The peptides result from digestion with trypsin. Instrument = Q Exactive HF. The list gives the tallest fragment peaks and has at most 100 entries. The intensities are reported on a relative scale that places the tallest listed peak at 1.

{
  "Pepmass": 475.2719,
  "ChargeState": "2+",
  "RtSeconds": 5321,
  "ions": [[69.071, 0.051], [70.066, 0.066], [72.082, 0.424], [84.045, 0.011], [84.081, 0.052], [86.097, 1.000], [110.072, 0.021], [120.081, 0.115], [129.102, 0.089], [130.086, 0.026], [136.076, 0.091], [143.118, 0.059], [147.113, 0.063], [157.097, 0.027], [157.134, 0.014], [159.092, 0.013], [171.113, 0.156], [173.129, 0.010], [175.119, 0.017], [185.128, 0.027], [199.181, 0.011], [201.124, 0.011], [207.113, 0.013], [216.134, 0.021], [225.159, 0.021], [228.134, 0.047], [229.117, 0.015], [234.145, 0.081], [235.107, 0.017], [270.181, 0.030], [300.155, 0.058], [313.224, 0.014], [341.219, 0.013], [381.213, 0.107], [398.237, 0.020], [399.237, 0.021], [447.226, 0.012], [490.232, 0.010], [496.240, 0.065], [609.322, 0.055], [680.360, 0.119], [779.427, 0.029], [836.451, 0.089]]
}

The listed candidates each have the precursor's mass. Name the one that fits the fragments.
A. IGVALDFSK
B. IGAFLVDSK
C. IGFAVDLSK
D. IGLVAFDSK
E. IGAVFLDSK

Candidate A. Matching b and y ions: 11 for A, 5 for B, 5 for C, 6 for D and 7 for E.

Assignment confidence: high, 99%
Fragment annotation:
ion	m/z
imm V	72.082
imm K-NH3	84.081
imm L/I	86.097
imm F	120.081
y1-H2O	129.102
y1-NH3	130.086
a2	143.118
y1	147.113
internal GV	157.097
internal AL-CO	157.134
b2	171.113
internal AL	185.128
internal LD-CO	201.124
internal FS-CO	207.113
y2-H2O	216.134
internal GVA	228.134
internal LD	229.117
y2	234.145
internal FS	235.107
b3	270.181
internal ALD	300.155
a4	313.224
b4	341.219
y3	381.213
internal ALDF	447.226
y4	496.240
y5	609.322
y6	680.360
y7	779.427
y8	836.451